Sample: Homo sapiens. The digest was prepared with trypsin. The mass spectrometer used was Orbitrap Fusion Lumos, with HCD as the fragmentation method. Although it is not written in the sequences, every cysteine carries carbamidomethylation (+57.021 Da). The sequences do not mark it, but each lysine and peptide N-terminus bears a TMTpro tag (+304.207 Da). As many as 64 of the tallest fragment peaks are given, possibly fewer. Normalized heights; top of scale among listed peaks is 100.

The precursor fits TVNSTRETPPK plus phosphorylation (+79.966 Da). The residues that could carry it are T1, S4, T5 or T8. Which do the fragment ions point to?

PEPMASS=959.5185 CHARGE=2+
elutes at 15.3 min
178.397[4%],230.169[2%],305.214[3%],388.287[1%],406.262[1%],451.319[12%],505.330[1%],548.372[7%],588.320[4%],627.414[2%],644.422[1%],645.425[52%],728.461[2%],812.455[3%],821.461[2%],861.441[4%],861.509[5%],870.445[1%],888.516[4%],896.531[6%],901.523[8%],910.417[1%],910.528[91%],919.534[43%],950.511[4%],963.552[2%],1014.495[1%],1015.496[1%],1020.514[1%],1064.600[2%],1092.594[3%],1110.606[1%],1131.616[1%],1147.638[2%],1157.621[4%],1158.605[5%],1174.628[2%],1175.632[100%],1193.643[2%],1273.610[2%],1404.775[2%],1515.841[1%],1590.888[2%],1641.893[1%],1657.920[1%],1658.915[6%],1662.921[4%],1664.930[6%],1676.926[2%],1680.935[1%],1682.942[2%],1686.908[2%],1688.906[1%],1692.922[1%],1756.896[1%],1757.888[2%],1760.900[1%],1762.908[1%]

Modified at T8: TVNSTRET(ph)PPK. A modification at T8 accounts for b6 at 963.552 and b7 at 1092.594, whereas one at T5 does not. The signal assigned to b6 at 963.552 and b7 at 1092.594 is compatible with T8 and not with S4. Take b1 at 406.262, b6 at 963.552 and b7 at 1092.594: this evidence fits T8 and not T1.

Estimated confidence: near certain, 99%
Ions assigned:
305.214 tag ion
406.262 b1
451.319 y1
505.330 b2
548.372 y2
588.320 b8-H3PO4++
627.414 y3-H2O
645.425 y3
728.461 y4-H3PO4
910.528 precursor-H3PO4++
950.511 precursor-H2O++
963.552 b6
1064.600 a7
1092.594 b7
1175.632 b8-H3PO4
1273.610 b8